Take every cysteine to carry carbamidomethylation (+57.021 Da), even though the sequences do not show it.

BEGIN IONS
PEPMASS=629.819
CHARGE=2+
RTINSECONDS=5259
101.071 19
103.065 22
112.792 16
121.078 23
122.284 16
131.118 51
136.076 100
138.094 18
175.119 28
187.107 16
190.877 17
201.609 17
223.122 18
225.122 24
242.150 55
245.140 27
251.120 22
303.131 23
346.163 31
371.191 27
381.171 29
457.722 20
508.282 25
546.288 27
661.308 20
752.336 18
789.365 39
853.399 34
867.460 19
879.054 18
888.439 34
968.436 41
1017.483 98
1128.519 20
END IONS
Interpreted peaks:
ion	m/z
Q immonium	101.071
y1	175.119
b2-NH3	225.122
b2	242.150
b3	371.191
y4	546.288
y5	661.308
y6	789.365
y7	888.439
y8	1017.483
y9-NH3	1128.519
ID: LQEVQDELER
Reliability: firm, 99%
Modifications: none
Bonds covered: 6 of 9
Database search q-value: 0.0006
Protein's organism: Physcomitrium patens

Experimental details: The sample derives from Physcomitrium patens. The sample: material: protonema; treatment: low light; mixed genotypes: wild type background (plastid roGFP2 sensor line) and gr1 knockout. Peptides were generated by digestion with trypsin. How were the spectra acquired? On Q Exactive, using HCD.